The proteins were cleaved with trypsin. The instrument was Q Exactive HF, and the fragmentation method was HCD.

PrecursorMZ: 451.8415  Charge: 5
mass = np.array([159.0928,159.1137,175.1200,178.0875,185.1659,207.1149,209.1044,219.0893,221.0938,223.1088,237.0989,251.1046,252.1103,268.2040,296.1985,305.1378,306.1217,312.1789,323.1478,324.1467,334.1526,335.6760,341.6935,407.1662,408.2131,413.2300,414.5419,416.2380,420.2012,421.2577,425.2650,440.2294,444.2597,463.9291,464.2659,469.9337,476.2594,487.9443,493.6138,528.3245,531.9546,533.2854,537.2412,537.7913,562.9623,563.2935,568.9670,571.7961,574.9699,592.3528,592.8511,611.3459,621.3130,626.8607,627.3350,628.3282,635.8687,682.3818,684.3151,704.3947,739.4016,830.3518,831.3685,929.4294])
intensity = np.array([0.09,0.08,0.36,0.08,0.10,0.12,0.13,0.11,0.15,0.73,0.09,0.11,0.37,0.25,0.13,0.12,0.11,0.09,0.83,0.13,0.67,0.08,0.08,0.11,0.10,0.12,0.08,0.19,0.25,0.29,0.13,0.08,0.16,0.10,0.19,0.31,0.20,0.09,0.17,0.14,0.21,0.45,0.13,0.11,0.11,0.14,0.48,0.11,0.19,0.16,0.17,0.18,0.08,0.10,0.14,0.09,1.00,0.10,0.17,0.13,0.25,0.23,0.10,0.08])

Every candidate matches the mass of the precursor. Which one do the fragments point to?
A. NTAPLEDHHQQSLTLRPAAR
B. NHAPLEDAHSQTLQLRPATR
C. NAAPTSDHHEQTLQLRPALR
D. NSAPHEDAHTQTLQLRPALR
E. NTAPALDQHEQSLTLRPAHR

(B)
How many b and y ions does each candidate match? 1 for A, 15 for B, 2 for C, 1 for D and 3 for E.

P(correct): 99%
What each peak is: y1 at 175.1200, y4 at 444.2597, y7 2+ at 421.2577, y9 2+ at 528.3245, y10 2+ at 592.3528, y11 2+ at 635.8687, y12 2+ at 704.3947, y12 3+ at 469.9337, y13 3+ at 493.6138, y14 3+ at 531.9546, y15 3+ at 574.9699, b2 at 252.1103, b3 at 323.1478, b4 at 420.2012, b5 at 533.2854, y11-H2O 2+ at 626.8607, b3-H2O at 305.1378, b3-NH3 at 306.1217, b8-NH3 at 831.3685, int(HA) at 209.1044, y10 2+ isotope at 592.8511